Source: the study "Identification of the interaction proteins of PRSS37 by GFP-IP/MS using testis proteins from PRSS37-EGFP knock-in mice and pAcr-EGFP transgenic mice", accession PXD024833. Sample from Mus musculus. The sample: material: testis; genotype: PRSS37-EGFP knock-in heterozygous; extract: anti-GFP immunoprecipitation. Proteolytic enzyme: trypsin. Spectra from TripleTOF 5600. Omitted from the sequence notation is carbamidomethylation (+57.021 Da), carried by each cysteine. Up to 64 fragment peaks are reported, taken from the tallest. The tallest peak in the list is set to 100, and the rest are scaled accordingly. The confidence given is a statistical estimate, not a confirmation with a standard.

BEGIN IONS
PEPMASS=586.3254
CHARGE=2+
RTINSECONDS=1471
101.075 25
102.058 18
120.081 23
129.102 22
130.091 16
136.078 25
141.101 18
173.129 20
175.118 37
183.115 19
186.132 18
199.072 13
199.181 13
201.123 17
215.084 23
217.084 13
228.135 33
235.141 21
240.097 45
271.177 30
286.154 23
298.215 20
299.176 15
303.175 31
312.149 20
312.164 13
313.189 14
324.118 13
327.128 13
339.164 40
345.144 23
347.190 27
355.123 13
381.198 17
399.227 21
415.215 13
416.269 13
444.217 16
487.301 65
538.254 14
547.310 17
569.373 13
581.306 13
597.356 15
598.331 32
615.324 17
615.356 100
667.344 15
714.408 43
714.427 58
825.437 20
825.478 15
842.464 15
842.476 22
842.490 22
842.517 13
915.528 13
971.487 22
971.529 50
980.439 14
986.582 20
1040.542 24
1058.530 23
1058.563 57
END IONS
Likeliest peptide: ISEQVQALQR (99%)
Modifications: none
Chemical formula: C49H86N16O17
Monoisotopic mass: 1170.6357 Da
Precursor error: +0.5 ppm
Backbone bonds with an ion: 9 of 9
Observed mass: 1170.636 Da
Residues the ladder does not order: none
Annotation: 615.356 -> y5, 487.301 -> y4, 714.427 -> y6, 1058.563 -> y9, 971.529 -> y8, 175.118 -> y1, 598.331 -> y5-NH3, 303.175 -> y2, 1040.542 -> y9-H2O, 286.154 -> y2-NH3, 345.144 -> internal-SEQ, 842.490 -> y7, 312.149 -> b3-H2O, 173.129 -> a2, 183.115 -> b2-H2O, 201.123 -> b2, 667.344 -> b6-H2O, 313.189 -> internal-QAL, 327.128 -> internal-SEQ-H2O, 416.269 -> y3